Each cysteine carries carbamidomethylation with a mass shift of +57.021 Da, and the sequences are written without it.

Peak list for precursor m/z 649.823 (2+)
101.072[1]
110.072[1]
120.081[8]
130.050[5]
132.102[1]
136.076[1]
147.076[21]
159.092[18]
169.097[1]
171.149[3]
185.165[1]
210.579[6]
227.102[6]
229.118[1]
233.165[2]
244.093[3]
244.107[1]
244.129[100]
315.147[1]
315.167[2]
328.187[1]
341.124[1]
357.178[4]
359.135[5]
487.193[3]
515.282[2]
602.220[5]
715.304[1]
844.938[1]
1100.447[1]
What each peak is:
147.076	y1 +Q
244.129	y2 +P
315.167	y3 +A
359.135	b3 +DGW
487.193	b4 +Q
602.220	b5 +D
715.304	b6 +I
130.050	y1-NH3
227.102	y2-NH3
341.124	b3-H2O
169.097	int AP
229.118	int DI
244.093	int QD
244.107	int GW
315.147	int WQ
328.187	int DIV
357.178	int QDI
101.072	Imm-Q
159.092	Imm-W
Candidate: DGWQDIVIGAPQ
Confidence: very strong, 99%
Mods: none | Molecular formula: C58H87N15O19 | Monoisotopic mass: 1297.6303 Da | Bonds covered: 7 of 11 | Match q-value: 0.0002 | Protein: Integrin alpha-6 (ITGA6, P23229)

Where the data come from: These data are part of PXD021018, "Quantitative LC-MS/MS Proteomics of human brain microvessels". Taxonomy: Homo sapiens. Proteolysis was carried out with trypsin. Instrument = Q Exactive HF; fragmentation = HCD.